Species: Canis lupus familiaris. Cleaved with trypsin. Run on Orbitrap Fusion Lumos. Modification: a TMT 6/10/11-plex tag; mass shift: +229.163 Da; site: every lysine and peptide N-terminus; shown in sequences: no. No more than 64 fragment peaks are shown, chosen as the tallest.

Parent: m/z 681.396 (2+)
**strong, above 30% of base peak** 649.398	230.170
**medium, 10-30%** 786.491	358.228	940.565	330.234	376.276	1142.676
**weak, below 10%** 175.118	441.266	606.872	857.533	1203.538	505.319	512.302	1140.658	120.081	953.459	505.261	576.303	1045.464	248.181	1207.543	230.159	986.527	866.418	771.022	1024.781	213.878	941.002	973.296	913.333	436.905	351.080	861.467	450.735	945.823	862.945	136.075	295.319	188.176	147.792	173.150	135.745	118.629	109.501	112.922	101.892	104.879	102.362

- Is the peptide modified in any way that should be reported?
  Yes. To be listed: oxidation on M2.

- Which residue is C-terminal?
  K (lysine).

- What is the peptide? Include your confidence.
  #1 QM(ox)APAIEK (high)

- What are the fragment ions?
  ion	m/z
intact tag	230.170
a1	330.234
b1	358.228
y1	376.276
b2-CH4SO	441.266
b2	505.261
y2	505.319
b3-CH4SO	512.302
b3	576.303
parent-CH4SO^2	649.398
y5	786.491
y6	857.533
y7-CH4SO	940.565
b7	986.527